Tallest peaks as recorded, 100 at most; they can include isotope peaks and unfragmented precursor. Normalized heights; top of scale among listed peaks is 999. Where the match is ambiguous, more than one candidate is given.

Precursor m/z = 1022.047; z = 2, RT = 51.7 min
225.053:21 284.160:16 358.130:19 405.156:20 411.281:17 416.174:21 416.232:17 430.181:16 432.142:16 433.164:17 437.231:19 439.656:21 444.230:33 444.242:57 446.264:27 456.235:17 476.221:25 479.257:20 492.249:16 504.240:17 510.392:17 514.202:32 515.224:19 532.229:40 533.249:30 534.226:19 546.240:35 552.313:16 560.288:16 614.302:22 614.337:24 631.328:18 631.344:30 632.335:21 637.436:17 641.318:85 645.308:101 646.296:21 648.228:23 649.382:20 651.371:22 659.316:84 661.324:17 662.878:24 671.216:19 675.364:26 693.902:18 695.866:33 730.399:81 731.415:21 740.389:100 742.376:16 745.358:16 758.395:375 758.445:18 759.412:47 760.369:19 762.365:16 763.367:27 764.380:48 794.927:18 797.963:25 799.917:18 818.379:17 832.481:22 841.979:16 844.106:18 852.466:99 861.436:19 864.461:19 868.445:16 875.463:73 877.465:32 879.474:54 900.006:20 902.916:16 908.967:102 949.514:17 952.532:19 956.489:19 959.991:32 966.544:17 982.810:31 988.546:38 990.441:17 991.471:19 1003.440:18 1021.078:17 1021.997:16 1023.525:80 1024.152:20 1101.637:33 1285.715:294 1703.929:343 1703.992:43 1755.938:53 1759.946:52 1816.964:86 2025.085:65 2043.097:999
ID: LIGC[+57.0215]GSAVPSLLISNDDLAK
P(correct): 90%
Modified residues: carbamidomethylation on C4 | Molecular formula: C88H151N23O30S | Observed mass: 2042.079 Da
Matched peaks: 432.142 SNDD internal, 444.230 b4, 446.264 y4, 631.328 a7, 641.318 b7-H2O, 659.316 b7, 730.399 a8, 740.389 b8-H2O, 745.358 y7-NH3, 758.395 b8, 762.365 y7, 875.463 y8, 908.967 y18^2, 956.489 y19-H2O^2, 988.546 y9, 1101.637 y10, 1285.715 y12, 1816.964 y18, 2043.097 precursor

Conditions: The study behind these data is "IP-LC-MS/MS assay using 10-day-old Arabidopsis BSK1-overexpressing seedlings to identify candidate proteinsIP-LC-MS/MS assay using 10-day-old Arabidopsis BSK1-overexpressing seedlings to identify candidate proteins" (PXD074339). Material from Arabidopsis thaliana was analysed. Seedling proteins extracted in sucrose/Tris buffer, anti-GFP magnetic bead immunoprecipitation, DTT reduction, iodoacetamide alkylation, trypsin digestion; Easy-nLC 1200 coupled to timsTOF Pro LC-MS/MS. Sample conditions: material: seedlings; time: 10 days; extract: anti-GFP immunoprecipitation. Enzymatic digestion was performed using trypsin. Spectra from timsTOF Pro, fragmentation method CID.